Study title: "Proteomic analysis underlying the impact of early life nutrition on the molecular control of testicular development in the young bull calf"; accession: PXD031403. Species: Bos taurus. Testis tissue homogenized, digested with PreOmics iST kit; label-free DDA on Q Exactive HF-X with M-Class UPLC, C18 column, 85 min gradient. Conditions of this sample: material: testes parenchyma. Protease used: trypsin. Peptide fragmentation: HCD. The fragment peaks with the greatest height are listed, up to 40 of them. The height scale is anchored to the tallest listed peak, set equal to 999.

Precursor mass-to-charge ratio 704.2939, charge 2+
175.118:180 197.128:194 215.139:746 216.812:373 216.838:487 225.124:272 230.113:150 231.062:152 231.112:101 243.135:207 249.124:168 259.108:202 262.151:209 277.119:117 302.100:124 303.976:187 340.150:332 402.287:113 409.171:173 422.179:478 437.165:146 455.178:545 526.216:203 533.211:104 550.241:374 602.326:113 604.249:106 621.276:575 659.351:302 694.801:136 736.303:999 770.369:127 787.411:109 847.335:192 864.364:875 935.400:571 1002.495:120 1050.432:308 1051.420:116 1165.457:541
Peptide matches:
- ELDDAQDAQC[Carbamidomethyl]SR (99%)
Modifications: carbamidomethylation on C10
Chemical formula: C53H86N18O25S
Monoisotopic mass: 1406.5732 Da
Share of listed intensity explained: 70%
Protein: Retinoic acid receptor responder protein 2 (RARRES2, Q29RS5)
Residues: 126-137
Measured neutral mass: 1406.573 Da
Stretches of unproven order: E1-L2
Interpreted peaks: y1 at 175.118; y2 at 262.151; y3 at 422.179; y4 at 550.241; y5 at 621.276; y6 at 736.303; y7 at 864.364; y8 at 935.400; y9 at 1050.432; y10 at 1165.457; b2 at 243.135; y4-NH3 at 533.211; y5-NH3 at 604.249; y7-NH3 at 847.335; b2-H2O at 225.124; b3-H2O at 340.150; b4-H2O at 455.178; b5-H2O at 526.216; a2 at 215.139; int(DD) at 231.062; int(DDA) at 302.100
Likely also present: EFESQQGGGQNVK, charge 2, m/z 704.33; its peaks: b2 at 277.119; y6 at 602.326; y7 at 659.351; y8 at 787.411; y10 at 1002.495